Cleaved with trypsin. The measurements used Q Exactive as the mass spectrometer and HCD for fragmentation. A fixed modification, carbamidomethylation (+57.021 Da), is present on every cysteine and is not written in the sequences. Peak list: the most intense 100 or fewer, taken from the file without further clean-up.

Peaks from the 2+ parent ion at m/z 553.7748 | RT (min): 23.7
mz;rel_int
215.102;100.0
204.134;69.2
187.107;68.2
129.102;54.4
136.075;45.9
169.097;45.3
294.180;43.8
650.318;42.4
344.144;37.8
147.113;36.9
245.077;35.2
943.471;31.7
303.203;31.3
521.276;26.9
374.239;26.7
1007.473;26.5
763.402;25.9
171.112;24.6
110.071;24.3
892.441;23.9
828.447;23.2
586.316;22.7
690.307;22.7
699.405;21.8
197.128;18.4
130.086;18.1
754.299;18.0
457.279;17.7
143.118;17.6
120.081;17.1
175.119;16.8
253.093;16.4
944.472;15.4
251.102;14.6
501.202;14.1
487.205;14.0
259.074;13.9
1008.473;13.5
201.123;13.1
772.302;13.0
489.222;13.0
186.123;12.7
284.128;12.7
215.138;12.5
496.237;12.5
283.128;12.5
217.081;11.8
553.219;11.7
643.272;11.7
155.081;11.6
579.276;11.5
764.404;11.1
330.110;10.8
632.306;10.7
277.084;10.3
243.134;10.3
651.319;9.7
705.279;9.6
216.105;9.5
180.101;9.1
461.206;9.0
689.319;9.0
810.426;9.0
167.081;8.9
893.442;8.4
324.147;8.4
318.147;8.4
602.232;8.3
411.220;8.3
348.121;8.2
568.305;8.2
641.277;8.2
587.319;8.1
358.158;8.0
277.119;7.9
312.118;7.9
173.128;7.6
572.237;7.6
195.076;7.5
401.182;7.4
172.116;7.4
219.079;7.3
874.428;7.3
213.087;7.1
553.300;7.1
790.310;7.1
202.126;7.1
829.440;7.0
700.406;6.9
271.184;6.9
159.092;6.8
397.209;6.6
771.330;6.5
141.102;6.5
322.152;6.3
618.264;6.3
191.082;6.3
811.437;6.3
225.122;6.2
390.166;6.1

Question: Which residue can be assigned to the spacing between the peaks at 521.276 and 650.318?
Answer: Measured gap 129.042 versus residue mass 129.043: a match to glutamate (E).

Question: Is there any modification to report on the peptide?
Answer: Yes, the peptide is modified: oxidation on M6.

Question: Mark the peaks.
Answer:
m/z 215.102: b(2)
m/z 204.134: y(2)
m/z 187.107: a(2)
m/z 129.102: y(1)-18
m/z 650.318: y(6)
m/z 344.144: b(3)
m/z 147.113: y(1)
m/z 943.471: y(9)-64
m/z 303.203: y(3)
m/z 521.276: y(5)
m/z 374.239: y(4)
m/z 1007.473: y(9)
m/z 763.402: y(7)
m/z 892.441: y(8)
m/z 828.447: y(8)-64
m/z 586.316: y(6)-64
m/z 699.405: y(7)-64
m/z 130.086: y(1)-17
m/z 457.279: y(5)-64
m/z 944.472: y(9)-64 M+1
m/z 487.205: int(DELE)
m/z 1008.473: y(9) M+1
m/z 186.123: y(2)-18
m/z 764.404: y(7) M+1
m/z 330.110: int(EM(ox)A-18)
m/z 632.306: y(6)-18
m/z 651.319: y(6) M+1
m/z 216.105: b(2) M+1
m/z 461.206: int(LEM(ox)A)
m/z 893.442: y(8) M+1
m/z 318.147: int(M(ox)AV)
m/z 348.121: int(EM(ox)A)
m/z 587.319: y(6)-64 M+1
m/z 358.158: int(DEL)
m/z 874.428: y(8)-18
m/z 700.406: y(7)-64 M+1
m/z 390.166: int(LEM(ox))

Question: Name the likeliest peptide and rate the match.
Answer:
- VDELEM(ox)AVGK (confidence 99%)

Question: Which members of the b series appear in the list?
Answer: b2 and b3.

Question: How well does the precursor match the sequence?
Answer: The error is +2.3 ppm, given a calculated m/z of 553.7735.

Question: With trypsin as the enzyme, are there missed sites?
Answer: Missed sites: 0.